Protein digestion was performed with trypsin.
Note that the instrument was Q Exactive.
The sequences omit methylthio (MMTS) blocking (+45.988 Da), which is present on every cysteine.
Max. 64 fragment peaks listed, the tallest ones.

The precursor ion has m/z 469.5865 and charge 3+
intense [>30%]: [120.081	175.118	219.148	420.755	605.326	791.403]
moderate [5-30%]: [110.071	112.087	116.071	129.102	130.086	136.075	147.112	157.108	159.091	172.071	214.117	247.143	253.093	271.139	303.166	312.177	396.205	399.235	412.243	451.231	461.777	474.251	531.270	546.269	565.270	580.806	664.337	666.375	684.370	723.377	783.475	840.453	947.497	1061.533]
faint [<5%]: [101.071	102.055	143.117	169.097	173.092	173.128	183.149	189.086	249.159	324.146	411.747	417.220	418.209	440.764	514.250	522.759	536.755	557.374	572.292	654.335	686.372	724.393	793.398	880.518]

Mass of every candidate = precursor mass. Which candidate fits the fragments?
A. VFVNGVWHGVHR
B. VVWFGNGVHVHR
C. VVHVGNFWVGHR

A (VFVNGVWHGVHR).

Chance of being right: 0.99
Marked peaks:
y1 175.118
y2 312.177
y5 605.326
y5^2+ 303.166
y6 791.403
y6^2+ 396.205
y8 947.497
y8^2+ 474.251
y9 1061.533
y9^2+ 531.270
y10^2+ 580.806
y11^2+ 654.335
b2 247.143
y1-H2O 157.108
y9-NH3^2+ 522.759
y10-NH3^2+ 572.292
a2 219.148
int NG 172.071
int VN 214.117
int VNG 271.139
int WH 324.146
int FVNG 418.209
imm H 110.071
imm R-NH3 112.087
imm F 120.081
imm W 159.091